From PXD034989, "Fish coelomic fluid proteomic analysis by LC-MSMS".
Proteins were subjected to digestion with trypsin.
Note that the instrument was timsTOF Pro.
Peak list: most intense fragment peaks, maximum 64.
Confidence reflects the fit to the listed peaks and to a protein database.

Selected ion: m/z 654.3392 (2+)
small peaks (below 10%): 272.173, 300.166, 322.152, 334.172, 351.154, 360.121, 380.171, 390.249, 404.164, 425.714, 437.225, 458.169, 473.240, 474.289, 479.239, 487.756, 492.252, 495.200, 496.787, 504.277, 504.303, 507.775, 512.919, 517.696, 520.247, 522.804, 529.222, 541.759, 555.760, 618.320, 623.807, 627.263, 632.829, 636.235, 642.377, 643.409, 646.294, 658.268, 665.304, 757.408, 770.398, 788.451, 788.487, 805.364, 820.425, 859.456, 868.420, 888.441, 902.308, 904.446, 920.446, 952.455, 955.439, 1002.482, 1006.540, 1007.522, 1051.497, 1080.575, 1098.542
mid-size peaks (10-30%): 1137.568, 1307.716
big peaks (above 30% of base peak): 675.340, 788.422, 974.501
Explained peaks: 334.172 -> b3, 479.239 -> y8-NH3++, 487.756 -> y8++, 504.277 -> y4, 520.247 -> b4, 618.320 -> y5, 675.340 -> y6, 788.422 -> y7, 974.501 -> y8, 1137.568 -> y9
What it could be:
* AVYWLGNDTLR | 0.99
Explained intensity: 60%